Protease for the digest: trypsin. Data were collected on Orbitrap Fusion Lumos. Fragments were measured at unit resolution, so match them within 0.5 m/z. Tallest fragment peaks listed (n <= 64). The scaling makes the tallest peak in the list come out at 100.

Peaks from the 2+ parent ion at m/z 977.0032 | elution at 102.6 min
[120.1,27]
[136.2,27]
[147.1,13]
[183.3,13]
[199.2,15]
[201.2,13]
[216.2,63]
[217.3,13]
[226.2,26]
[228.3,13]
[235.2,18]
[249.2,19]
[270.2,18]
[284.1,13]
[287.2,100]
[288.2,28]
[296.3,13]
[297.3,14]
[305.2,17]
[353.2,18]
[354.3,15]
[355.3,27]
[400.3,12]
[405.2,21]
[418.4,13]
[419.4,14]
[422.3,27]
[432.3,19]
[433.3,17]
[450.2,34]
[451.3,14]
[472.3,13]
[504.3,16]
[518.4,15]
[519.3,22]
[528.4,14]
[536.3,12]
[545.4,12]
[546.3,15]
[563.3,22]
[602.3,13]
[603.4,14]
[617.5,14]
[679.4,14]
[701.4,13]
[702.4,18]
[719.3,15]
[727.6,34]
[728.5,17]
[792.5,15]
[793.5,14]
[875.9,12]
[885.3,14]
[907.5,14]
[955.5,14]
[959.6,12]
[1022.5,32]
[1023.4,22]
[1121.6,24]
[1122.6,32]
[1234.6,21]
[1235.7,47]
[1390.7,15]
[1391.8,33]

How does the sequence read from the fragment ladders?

Precursor record: m/z 977.0032 | charge 2+ | neutral mass 1951.992 Da.

From a start of water plus a proton (19.018), the y ions read from the C-terminal end:
y1 147.1: +128.1 = K/Q
y3 305.2: +158.1 = a mass that would fit A + S, or G + T
y4 418.4: +113.2 = L/I
y5 519.3: +100.9 = T
y6 679.4: +160.1 = C(+57.02)
y7 792.5: +113.1 = L/I
y8 907.5: +115.0 = D
y9 1022.5: +115.0 = D
y10 1121.6: +99.1 = V
y11 1234.6: +113.0 = L/I
y ion 1390.7: +156.1 = a mass that would fit R, or G + V
Step from the final y ion to the whole peptide (MH+): 562.3 = a gap, left open

b series, N-terminal residue first, counted from a proton (1.007):
b2 216.2: +215.2 = a mass that would fit K/Q + S, or N + T
b3 287.2: +71.0 = A
b4 450.2: +163.0 = Y
b5 563.3: +113.1 = L/I
b ion 719.3: +156.0 = a mass that would fit R, or G + V

The steps fix (215.2 Da)AYL(156.0 Da)LVDDLC[+57.0215]TL(158.1 Da)(K/Q), where a mass stands for residues that they leave open. L = Leu or Ile.

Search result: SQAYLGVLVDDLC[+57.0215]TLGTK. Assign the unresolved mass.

Gap 215.2 -> SQ (215.091)
Gap 156.0 -> GV (156.090)
Gap 158.1 -> GT (158.069)
The peptide's calculated mass is 1951.992 Da.

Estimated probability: 99%
Assignments: 147.1: y1 | 305.2: y3 | 418.4: y4 | 519.3: y5 | 679.4: y6 | 792.5: y7 | 907.5: y8 | 1022.5: y9 | 1121.6: y10 | 1234.6: y11 | 1390.7: y13 | 216.2: b2 | 287.2: b3 | 450.2: b4 | 563.3: b5 | 719.3: b7 | 400.3: y4-H2O | 199.2: b2-NH3 | 270.2: b3-NH3 | 432.3: b4-H2O | 545.4: b5-H2O | 546.3: b5-NH3 | 602.3: b6-H2O | 701.4: b7-H2O | 702.4: b7-NH3 | 422.3: a4 | 136.2: Y immonium | 451.3: b4 13C | 1023.4: y9 13C